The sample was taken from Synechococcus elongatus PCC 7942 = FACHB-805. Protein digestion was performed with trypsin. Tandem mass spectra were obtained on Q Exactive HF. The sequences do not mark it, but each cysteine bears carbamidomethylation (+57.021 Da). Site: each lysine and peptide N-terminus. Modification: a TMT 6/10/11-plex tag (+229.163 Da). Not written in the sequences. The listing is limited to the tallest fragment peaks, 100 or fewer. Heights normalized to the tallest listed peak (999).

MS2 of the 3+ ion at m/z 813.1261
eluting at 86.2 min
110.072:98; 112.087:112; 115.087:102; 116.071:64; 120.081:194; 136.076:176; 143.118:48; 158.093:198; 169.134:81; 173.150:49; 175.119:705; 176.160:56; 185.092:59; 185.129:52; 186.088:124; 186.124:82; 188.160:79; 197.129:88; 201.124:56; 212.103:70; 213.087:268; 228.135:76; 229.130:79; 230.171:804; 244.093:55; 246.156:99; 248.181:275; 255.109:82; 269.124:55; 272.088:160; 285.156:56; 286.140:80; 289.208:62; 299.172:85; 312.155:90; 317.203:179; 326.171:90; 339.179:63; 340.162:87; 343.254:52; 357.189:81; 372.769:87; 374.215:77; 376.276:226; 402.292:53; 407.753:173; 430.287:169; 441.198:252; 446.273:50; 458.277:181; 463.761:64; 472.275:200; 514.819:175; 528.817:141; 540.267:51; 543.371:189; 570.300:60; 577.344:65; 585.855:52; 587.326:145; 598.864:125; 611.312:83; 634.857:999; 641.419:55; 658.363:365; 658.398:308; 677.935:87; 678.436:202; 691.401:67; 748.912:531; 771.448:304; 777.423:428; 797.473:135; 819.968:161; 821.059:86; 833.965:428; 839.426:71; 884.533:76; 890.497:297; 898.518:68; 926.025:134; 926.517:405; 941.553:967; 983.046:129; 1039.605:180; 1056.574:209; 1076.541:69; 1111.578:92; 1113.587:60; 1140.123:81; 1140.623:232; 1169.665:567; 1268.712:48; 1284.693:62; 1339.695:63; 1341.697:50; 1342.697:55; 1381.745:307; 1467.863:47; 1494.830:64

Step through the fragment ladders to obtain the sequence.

At charge 3+, a precursor m/z of 813.1261 gives a neutral mass of 2436.356 Da.

In the y series, reading runs from the C-terminus and begins at water plus a proton (19.018):
y1 175.119: +156.101 = R
y2 246.156: +71.037 = A
y3 374.215: +128.059 = Q
y5 587.326: +213.111 = possibly G + R, or N + V
y6 658.363: +71.037 = A
y7 771.448: +113.085 = L/I
y8 884.533: +113.085 = L/I
y9 941.553: +57.020 = G
y10 1056.574: +115.021 = D
y11 1169.665: +113.091 = L/I
y12 1284.693: +115.028 = D
y13 1381.745: +97.052 = P
y14 1494.830: +113.085 = L/I
From: last y ion; to: whole peptide (MH+); difference: 942.53 = a gap that this step does not resolve

The b series is read from the N-terminus and starts from a proton (1.007):
b1 317.203: +316.196 = S with the terminal +229.16
b2 430.287: +113.084 = L/I
b3 543.371: +113.084 = L/I
b4 658.398: +115.027 = D
b ion 1268.712: +610.314 = a gap that this step does not resolve

From b 658.398, y 1494.830 and the neutral mass: 285.14 = possibly E + R, or V + W

So far the sequence reads SLLD<gap 285.14>LPDLDGLLA<gap 213.111>QAR, with masses in place of the unread parts. L = Leu or Ile.

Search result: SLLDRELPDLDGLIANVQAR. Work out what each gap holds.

RE weighs 285.144, for the gap of 285.14.
NV weighs 213.111, for the gap of 213.111.
Whole peptide: calculated 2436.354 Da, measured 2436.356.

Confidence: confident
Explained peaks:
m/z 175.119: y1+
m/z 246.156: y2+
m/z 374.215: y3+
m/z 587.326: y5+
m/z 658.363: y6+
m/z 771.448: y7+
m/z 884.533: y8+
m/z 941.553: y9+
m/z 1056.574: y10+
m/z 1169.665: y11+
m/z 1284.693: y12+
m/z 1381.745: y13+
m/z 1494.830: y14+
m/z 317.203: b1+
m/z 430.287: b2+
m/z 543.371: b3+
m/z 658.398: b4+
m/z 407.753: b5++
m/z 472.275: b6++
m/z 528.817: b7++
m/z 577.344: b8++
m/z 1268.712: b9+
m/z 634.857: b9++
m/z 691.401: b10++
m/z 748.912: b11++
m/z 777.423: b12++
m/z 833.965: b13++
m/z 926.025: b15++
m/z 983.046: b16++
m/z 158.093: y1-NH3+
m/z 229.130: y2-NH3+
m/z 357.189: y3-NH3+
m/z 570.300: y5-NH3+
m/z 797.473: b5-NH3+
m/z 926.517: b6-NH3+
m/z 463.761: b6-NH3++
m/z 1039.605: b7-NH3+
m/z 289.208: a1+
m/z 402.292: a2+
m/z 185.092: PD-CO internal
m/z 185.129: IA internal
m/z 186.088: AN internal
m/z 213.087: PD internal
m/z 228.135: VQ internal
m/z 285.156: ANV internal
m/z 286.140: LDG internal
m/z 299.172: IAN internal
m/z 326.171: LPD internal
m/z 441.198: PDLD internal
m/z 112.087: Imm-R-NH3
m/z 230.171: intact tag